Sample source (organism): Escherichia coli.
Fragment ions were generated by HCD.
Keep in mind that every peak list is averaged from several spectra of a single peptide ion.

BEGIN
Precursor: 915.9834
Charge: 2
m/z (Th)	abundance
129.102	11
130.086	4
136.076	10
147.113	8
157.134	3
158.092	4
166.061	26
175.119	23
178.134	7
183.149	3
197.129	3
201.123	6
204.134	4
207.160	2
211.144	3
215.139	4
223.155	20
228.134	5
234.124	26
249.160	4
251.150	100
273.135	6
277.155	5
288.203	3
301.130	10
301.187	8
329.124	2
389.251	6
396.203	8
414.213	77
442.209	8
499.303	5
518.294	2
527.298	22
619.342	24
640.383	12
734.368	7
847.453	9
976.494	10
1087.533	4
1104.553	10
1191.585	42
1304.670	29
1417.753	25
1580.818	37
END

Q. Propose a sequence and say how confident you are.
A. LHYLLSQELDTETIR
How sure: firm, 99%

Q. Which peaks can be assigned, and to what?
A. 136.076 is Imm-Y; 158.092 is y(1)-NH3; 175.119 is y(1); 197.129 is internal TI-H2O; 201.123 is internal LS; 215.139 is internal TI; 223.155 is a(2); 249.160 is internal YL-CO; 251.150 is b(2); 273.135 is internal HY-CO; 277.155 is internal YL; 288.203 is y(2); 301.130 is internal HY; 389.251 is y(3); 396.203 is b(3)-H2O; 414.213 is b(3); 499.303 is a(4); 518.294 is y(4); 527.298 is b(4); 619.342 is y(5); 640.383 is b(5); 734.368 is y(6); 847.453 is y(7); 976.494 is y(8); 1087.533 is y(9)-NH3; 1104.553 is y(9); 1191.585 is y(10); 1304.670 is y(11); 1417.753 is y(12); 1580.818 is y(13)

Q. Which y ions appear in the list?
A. y1, y2, y3, y4, y5, y6, y7, y8, y9, y10, y11, y12 and y13.

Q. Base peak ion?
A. m/z 251.150 represents b(2), namely the first 2 residues (LH), charge 1+.

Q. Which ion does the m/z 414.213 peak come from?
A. Peak m/z 414.213 -> b(3): the first 3 residues (LHY), charge 1+.